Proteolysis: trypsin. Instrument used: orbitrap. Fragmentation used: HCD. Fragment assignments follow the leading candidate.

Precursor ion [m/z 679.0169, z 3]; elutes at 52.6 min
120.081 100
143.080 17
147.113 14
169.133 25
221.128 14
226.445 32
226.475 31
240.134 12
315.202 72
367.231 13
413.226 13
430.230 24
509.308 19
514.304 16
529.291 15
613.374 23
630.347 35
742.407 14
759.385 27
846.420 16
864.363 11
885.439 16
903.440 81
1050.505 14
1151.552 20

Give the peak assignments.
y1 +K 147.113
y3 +PA 315.202
y4 +D 430.230
y5 +V 529.291
y6 +T 630.347
y7 +E 759.385
y8 +S 846.420
y9 +G 903.440
y10 +F 1050.505
y11 +T 1151.552
b2 +AA 143.080
b3 +P 240.134
b6 +VGL 509.308
y9-H2O 885.439
internal-PVGL 367.231
internal-PVGLF 514.304
internal-PVGLFV 613.374
F immonium 120.081

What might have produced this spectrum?
  AAPVGLFVETFGSETVDPAK, probability 99%